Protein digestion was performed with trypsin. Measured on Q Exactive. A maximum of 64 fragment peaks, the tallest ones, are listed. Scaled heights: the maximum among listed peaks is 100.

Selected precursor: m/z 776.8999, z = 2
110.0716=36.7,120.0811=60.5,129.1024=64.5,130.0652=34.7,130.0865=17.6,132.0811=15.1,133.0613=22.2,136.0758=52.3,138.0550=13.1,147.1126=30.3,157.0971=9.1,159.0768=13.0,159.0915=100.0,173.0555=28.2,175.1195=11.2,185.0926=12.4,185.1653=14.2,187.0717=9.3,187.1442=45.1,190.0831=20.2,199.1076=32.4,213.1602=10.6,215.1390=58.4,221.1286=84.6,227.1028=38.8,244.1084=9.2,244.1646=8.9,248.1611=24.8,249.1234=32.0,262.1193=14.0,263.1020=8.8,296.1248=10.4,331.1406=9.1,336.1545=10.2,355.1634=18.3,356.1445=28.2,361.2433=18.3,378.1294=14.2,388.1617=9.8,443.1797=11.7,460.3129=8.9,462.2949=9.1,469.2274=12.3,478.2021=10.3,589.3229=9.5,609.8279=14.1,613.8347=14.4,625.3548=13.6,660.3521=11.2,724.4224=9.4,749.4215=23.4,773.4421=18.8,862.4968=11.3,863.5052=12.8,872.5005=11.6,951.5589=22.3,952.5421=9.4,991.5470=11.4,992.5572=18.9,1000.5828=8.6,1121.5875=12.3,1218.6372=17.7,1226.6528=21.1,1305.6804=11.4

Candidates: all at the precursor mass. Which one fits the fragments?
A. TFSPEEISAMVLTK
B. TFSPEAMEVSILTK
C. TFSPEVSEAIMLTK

Answer: A

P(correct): 99%
Fragment matches:
Imm-F	120.0811
y1-H2O	129.1024
y1-NH3	130.0865
y1	147.1126
a2	221.1286
y2	248.1611
b2	249.1234
b3	336.1545
internal PEE	356.1445
y3	361.2433
internal SPEE	443.1797
y4	460.3129
internal PEEI	469.2274
y7	749.4215
y9	991.5470